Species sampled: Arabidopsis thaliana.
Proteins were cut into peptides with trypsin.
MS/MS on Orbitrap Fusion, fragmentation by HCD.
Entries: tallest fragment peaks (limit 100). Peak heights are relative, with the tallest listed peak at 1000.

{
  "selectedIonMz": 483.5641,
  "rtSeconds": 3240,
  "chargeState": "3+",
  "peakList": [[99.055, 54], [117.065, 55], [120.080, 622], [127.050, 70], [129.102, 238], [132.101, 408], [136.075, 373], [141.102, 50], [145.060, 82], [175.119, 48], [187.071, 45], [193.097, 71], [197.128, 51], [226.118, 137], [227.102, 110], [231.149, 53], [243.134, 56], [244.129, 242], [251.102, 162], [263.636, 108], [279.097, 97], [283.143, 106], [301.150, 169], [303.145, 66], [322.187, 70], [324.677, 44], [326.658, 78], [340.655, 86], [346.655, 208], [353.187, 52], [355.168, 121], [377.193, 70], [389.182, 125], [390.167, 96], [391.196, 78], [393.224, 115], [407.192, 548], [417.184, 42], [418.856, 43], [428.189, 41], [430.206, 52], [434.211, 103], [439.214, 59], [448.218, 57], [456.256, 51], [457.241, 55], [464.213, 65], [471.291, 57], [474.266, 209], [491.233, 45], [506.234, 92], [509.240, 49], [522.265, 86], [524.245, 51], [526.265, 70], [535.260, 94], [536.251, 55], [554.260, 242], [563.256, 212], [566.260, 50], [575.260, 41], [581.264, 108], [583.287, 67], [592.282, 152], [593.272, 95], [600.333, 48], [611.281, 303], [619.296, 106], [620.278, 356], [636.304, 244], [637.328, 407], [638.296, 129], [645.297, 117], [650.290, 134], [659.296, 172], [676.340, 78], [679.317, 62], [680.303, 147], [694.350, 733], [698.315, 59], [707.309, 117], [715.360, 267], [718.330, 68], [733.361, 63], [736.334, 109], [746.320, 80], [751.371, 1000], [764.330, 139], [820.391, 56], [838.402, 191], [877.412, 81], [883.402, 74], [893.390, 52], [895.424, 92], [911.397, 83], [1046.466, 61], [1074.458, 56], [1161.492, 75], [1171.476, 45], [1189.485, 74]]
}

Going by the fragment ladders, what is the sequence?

The precursor sits at m/z 483.5641 with charge 3+, so the neutral mass is 1447.670 Da.

For the y series, read from the C-terminus and start from water plus a proton (19.018):
y1 132.101: +113.083 = L/I
y 474.266: +342.165 = possibly R + W (order not shown)
y 637.328: +163.062 = Y
y 694.350: +57.022 = G
y 751.371: +57.021 = G
y 838.402: +87.031 = S
y 895.424: +57.022 = G
Step from the final y ion to the whole peptide (MH+): 553.25 = a gap, not read here

Stepping through the b ions from the N-terminus, beginning from a proton (1.007):
b2 244.129: +243.122 = possibly D + K, or R + S (order not shown)
b3 407.192: +163.063 = Y
b4 554.260: +147.068 = F
b5 611.281: +57.021 = G
b6 698.315: +87.034 = S

Reading, N- to C-terminus: <gap 243.122>YFGSGGY<gap 342.165>L (unresolved stretches are given as masses). L = Leu or Ile.

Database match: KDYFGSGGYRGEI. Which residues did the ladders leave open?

243.122 = KD (calculated 243.122)
342.165 = RGE (calculated 342.165)
The whole peptide comes to 1447.673 Da, against 1447.670 measured.

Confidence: 0.99
Assigned peaks:
132.101,y1
474.266,y4
637.328,y5
694.350,y6
751.371,y7
838.402,y8
895.424,y9
448.218,y9 2+
244.129,b2
407.192,b3
554.260,b4
611.281,b5
698.315,b6
566.260,b10 2+
659.296,b12 2+
243.134,y2-H2O
456.256,y4-H2O
457.241,y4-NH3
676.340,y6-H2O
733.361,y7-H2O
820.391,y8-H2O
877.412,y9-H2O
439.214,y9-H2O 2+
226.118,b2-H2O
227.102,b2-NH3
389.182,b3-H2O
390.167,b3-NH3
536.251,b4-H2O
593.272,b5-H2O
680.303,b6-H2O
340.655,b6-H2O 2+
650.290,b12-H2O 2+
526.265,a4
583.287,a5
117.065,internal GS-CO
127.050,internal GS-H2O
145.060,internal GS
187.071,internal GE
251.102,internal DY-CO
279.097,internal DY
377.193,internal GYR
434.211,internal GGYR
506.234,internal YRGE
120.080,imm. F
136.075,imm. Y
Likely also present: KGLTAEDVNEAFR/3 at m/z 483.91, with y1 175.119, y2 322.187, y3 393.224, b5 471.291, y4 522.265, b6 600.333, y5 636.304, b7 715.360